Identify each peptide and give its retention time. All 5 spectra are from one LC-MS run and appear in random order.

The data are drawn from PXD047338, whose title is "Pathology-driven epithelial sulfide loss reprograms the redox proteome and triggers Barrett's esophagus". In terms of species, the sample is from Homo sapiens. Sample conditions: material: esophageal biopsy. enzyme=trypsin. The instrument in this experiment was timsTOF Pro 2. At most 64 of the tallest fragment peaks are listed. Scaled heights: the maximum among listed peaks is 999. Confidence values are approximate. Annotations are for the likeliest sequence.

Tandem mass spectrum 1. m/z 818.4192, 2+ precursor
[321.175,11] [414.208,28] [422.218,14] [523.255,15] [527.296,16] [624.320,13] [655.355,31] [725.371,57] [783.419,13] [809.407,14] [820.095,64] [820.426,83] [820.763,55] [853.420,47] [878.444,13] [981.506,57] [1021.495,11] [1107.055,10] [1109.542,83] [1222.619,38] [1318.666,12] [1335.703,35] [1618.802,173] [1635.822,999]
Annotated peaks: 321.175 (y3), 422.218 (y4), 624.320 (y6), 725.371 (y7), 853.420 (y8), 1109.542 (y10), 1222.619 (y11), 1335.703 (y12), 414.208 (b3), 527.296 (b4), 655.355 (b5), 783.419 (b6), 1318.666 (y12-17), 809.407 (precursor-18^2+), 1635.822 (precursor)
Proposed sequence: WNLLQQQTTTTSSK, probability 99%
tR = 60.3 min

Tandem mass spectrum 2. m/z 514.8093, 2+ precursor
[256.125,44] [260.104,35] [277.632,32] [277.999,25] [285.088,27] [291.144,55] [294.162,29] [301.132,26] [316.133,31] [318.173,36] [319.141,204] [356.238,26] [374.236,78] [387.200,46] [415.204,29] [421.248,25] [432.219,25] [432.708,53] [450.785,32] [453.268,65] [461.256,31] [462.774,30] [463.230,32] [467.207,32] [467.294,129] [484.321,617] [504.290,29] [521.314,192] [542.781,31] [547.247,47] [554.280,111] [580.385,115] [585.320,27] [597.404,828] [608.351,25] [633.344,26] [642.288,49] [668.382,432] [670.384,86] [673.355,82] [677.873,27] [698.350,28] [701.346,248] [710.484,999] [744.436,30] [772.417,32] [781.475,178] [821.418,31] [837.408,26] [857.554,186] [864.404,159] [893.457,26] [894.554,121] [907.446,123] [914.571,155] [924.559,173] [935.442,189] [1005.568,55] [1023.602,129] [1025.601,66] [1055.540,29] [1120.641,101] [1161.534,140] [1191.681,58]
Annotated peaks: 484.321 (y4), 597.404 (y5), 710.484 (y6), 857.554 (y7), 914.571 (y8), 319.141 (b3), 432.219 (b4), 467.294 (y4-17), 580.385 (y5-17), 301.132 (b3-18), 415.204 (b4-17), 291.144 (a3)
Proposed sequence: NGFLLPLVR, probability 99%
Probable co-eluting peptide: RHPYFYAPELLFFAKR [z=4] - 521.314 (y4), 554.280 (b4), 668.382 (y5), 701.346 (b5), 864.404 (b6), 894.554 (y7), 935.442 (b7), 1120.641 (y9), 1161.534 (b9), 1191.681 (y10)
tR = 100.8 min

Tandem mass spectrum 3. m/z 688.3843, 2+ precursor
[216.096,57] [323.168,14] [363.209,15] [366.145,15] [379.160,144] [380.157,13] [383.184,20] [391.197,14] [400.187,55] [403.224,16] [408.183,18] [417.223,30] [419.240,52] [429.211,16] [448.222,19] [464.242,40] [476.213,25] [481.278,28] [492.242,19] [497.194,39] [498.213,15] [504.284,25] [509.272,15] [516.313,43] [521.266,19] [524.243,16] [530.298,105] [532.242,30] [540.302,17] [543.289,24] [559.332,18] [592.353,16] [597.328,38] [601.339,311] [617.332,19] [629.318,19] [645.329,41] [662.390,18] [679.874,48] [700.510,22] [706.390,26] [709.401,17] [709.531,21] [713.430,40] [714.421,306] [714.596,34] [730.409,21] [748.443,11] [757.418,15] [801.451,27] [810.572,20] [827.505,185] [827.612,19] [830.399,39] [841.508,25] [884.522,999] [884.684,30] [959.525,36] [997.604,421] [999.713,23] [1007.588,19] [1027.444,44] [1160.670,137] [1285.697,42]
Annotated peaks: 417.223 (y3), 530.298 (y4), 601.339 (y5), 714.421 (y6), 827.505 (y7), 884.522 (y8), 997.604 (y9), 1160.670 (y10), 216.096 (b2), 379.160 (b3), 492.242 (b4), 400.187 (y3-17), 532.242 (b5-17), 645.329 (b6-17), 757.418 (b7-18), 679.874 (precursor-17^2+), 391.197 (internal-NYL)
Proposed sequence: TNYLGLLAINQR, probability 99%
tR = 94.5 min

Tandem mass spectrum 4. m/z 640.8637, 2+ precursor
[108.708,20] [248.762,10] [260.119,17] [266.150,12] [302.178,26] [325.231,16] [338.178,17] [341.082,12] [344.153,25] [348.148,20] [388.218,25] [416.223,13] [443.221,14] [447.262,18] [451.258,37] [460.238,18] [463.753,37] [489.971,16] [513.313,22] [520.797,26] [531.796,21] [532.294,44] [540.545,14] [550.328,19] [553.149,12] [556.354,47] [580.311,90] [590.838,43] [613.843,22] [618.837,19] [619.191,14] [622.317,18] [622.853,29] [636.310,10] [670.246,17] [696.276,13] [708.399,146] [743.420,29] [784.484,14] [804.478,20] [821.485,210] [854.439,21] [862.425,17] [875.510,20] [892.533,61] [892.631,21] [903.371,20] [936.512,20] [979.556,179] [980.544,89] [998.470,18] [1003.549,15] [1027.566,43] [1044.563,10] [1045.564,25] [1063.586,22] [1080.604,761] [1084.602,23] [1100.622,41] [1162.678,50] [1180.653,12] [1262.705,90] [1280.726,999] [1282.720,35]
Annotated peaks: 338.178 (y2), 451.258 (y3), 580.311 (y4), 708.399 (y5), 821.485 (y6), 892.533 (y7), 979.556 (y8), 1080.604 (y9), 460.238 (b5), 875.510 (y7-17), 1063.586 (y9-17), 531.796 (y9-18^2+), 532.294 (y9-17^2+)
Proposed sequence: TVTSALKELYR, probability 99%
tR = 59.6 min

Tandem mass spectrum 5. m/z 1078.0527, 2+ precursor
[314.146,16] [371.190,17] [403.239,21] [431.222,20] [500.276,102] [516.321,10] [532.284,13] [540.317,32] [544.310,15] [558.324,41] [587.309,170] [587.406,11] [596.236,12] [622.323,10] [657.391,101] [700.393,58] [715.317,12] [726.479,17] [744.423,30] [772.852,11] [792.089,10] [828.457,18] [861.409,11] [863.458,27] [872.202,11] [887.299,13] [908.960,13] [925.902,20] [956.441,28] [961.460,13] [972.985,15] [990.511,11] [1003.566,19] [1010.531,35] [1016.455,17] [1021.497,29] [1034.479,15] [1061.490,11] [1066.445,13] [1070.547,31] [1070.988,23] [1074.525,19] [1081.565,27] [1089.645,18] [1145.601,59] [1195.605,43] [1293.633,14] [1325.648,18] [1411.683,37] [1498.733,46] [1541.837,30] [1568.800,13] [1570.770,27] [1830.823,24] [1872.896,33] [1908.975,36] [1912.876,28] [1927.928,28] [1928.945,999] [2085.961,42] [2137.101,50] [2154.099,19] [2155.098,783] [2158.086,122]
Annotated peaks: 500.276 (y4), 587.309 (y5), 700.393 (y6), 863.458 (y7), 1010.531 (y8), 1081.565 (y9), 1195.605 (y10), 1411.683 (y12), 1498.733 (y13), 1928.945 (y17), 1021.497 (y18^2+), 558.324 (b5), 657.391 (b6), 744.423 (b7), 1145.601 (b11), 1568.800 (b14), 532.284 (y9-18^2+), 956.441 (y17-17^2+), 540.317 (b5-18), 2155.098 (precursor)
Proposed sequence: LLPSFVSSENAFYLSPDIR, probability 99%
tR = 121.5 min